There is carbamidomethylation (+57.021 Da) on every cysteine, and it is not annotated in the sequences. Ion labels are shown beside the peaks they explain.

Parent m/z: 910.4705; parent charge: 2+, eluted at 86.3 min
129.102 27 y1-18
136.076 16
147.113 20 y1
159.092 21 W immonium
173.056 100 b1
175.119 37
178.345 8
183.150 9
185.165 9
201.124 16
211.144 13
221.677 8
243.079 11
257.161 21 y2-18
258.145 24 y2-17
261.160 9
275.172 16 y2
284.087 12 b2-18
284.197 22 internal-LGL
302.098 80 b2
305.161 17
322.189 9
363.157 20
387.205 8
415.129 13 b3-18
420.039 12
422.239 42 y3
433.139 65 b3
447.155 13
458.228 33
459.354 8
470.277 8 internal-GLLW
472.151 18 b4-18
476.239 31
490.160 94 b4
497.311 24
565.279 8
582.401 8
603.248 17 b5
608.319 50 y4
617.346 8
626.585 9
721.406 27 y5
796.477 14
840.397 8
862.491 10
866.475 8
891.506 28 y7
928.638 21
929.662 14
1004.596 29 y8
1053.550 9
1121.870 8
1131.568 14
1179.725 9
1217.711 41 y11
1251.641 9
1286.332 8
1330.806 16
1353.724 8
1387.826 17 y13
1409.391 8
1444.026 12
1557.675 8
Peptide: (+43.01)-EEMGIGGVLGLLWFQK 99%
Mods: carbamylation on the N-terminus | Theoretical neutral mass: 1818.9338 Da | Mass error: -4.1 ppm | Bonds covered: 12 of 15 | Protein's organism: Homo sapiens | Precursor neutral mass: 1818.926 Da | Stretches of unproven order: G6-V8, G10-L11

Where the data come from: Species of origin: Homo sapiens. Experimental condition: clinical group: histologically normal; time: adult; material: monocytes; extract: basic reversed-phase peptide fractionation; method: basic reversed-phase fractionation, LTQ Orbitrap Elite; fraction: 07. The sample was digested using trypsin. Tandem mass spectra were obtained by HCD.